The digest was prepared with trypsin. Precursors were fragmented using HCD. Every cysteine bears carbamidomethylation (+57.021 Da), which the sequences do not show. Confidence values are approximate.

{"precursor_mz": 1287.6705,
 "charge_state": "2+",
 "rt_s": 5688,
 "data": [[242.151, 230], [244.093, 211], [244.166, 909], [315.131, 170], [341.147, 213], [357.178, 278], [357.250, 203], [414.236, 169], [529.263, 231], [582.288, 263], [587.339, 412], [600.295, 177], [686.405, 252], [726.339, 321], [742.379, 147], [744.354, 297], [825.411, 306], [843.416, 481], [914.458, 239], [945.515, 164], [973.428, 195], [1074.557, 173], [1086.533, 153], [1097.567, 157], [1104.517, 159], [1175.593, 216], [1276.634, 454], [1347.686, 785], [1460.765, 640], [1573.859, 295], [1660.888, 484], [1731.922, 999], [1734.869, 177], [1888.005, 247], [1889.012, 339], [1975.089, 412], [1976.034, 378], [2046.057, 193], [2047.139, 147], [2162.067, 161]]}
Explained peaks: {"internal-LQ": 242.151, "internal-QD": 244.093, "y2+": 244.166, "internal-QDA": 315.131, "internal-LQD": 357.178, "y3+": 357.250, "b4+": 414.236, "b5+": 529.263, "b6-H2O+": 582.288, "y5+": 587.339, "b6+": 600.295, "y6+": 686.405, "b8-H2O+": 726.339, "b8+": 744.354, "b9-H2O+": 825.411, "b9+": 843.416, "b10+": 914.458, "y8+": 945.515, "y9+": 1074.557, "b12-NH3+": 1097.567, "y10+": 1175.593, "y11+": 1276.634, "y12+": 1347.686, "y13+": 1460.765, "y14+": 1573.859, "y15+": 1660.888, "y16+": 1731.922, "y18+": 1888.005, "y18+ isotope": 1889.012, "y20+": 2046.057}
Possible peptides:
1. TALQDASGVASLLATTECVVTEIPK [99%]
PTMs: only the fixed ones; Theoretical neutral mass: 2573.3258 Da; Share of listed intensity explained: 83%; Backbone bonds with an ion: 18 of 24; Measured neutral mass: 2573.326 Da; Residues the ladder does not order: T1-Q4, C18-V19, T21-E22, P24-K25